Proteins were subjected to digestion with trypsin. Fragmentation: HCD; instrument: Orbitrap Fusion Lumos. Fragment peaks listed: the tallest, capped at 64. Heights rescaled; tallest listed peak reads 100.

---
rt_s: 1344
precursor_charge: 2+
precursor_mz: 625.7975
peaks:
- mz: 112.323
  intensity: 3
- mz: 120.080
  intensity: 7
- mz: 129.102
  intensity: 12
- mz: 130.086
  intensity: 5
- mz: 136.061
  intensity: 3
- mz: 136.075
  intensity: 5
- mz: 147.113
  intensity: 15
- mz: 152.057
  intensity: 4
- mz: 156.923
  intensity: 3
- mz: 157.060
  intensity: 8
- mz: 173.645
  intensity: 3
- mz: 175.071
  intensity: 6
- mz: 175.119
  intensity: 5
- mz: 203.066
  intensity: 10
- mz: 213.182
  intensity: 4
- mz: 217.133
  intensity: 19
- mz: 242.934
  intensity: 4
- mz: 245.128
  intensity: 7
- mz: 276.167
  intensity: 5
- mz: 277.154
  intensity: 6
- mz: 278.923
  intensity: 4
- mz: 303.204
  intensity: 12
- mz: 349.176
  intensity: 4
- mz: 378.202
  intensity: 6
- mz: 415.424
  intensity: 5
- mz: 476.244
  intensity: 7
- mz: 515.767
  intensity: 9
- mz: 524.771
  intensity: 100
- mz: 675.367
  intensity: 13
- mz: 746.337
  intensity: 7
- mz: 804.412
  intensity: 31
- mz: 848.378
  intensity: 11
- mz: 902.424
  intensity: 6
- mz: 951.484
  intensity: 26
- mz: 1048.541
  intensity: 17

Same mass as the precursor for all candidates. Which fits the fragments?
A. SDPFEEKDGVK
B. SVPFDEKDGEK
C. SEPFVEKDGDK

Option: A; peptide: SDPFEEKDGVK.

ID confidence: 99%
Explained peaks: y1 = 147.113 | y3 = 303.204 | y6 = 675.367 | y7 = 804.412 | y8 = 951.484 | y8^2 = 476.244 | y9 = 1048.541 | y9^2 = 524.771 | b2 = 203.066 | y1-H2O = 129.102 | y1-NH3 = 130.086 | y9-H2O^2 = 515.767 | a2 = 175.071 | internal-PF-CO = 217.133 | internal-PF = 245.128 | internal-PFEEKD = 746.337 | imm. F = 120.080